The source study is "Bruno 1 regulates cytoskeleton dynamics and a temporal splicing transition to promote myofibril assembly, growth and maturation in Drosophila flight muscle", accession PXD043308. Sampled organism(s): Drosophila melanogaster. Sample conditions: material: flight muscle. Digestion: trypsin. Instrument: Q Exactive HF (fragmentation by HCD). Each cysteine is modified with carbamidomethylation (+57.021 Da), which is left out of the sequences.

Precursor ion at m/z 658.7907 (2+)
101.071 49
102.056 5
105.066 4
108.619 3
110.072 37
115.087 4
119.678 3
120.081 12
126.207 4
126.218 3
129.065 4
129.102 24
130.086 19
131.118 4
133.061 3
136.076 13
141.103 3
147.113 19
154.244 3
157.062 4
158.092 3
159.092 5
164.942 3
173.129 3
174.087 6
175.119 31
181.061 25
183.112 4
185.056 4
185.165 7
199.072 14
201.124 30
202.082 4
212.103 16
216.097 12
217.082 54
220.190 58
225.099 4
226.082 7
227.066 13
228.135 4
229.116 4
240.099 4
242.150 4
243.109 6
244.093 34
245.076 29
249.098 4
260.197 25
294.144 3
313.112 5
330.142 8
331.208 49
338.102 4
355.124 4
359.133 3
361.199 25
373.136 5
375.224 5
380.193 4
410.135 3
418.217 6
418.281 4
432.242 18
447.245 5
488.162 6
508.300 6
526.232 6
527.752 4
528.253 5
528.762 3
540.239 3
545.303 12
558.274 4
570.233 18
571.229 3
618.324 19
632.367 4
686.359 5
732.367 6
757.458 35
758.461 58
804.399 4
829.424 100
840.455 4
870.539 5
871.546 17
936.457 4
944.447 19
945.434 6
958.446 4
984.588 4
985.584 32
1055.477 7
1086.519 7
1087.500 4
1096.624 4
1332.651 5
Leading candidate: DEQDPNWGDLK
ID confidence: 0.99
Other possibilities: none
PTMs: none | Chemical formula: C56H81N15O22 | Calculated monoisotopic mass: 1315.5681 Da | Explained intensity: 38% | Cleavages seen: 9 of 10 | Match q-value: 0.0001 | Order not shown by the fragments: D1-E2
Assigned peaks: 101.071 [imm(Q)], 102.056 [imm(E)], 129.102 [y1-18], 130.086 [y1-17], 147.113 [y1], 159.092 [imm(W)], 217.082 [a2], 227.066 [b2-18], 245.076 [b2], 260.197 [y2], 355.124 [b3-18], 359.133 [int WGD], 373.136 [b3], 375.224 [y3], 432.242 [y4], 488.162 [b4], 527.752 [y9-18^2], 570.233 [int PNWGD], 618.324 [y5], 732.367 [y6], 829.424 [y7], 944.447 [y8], 1055.477 [y9-17]
Looks chimeric with: NSQNIVLVDGVR (2+, m/z 657.36): 175.119 [y1], 202.082 [b2], 330.142 [b3], 331.208 [y3], 545.303 [y5], 757.458 [y7], 870.539 [y8], 984.588 [y9]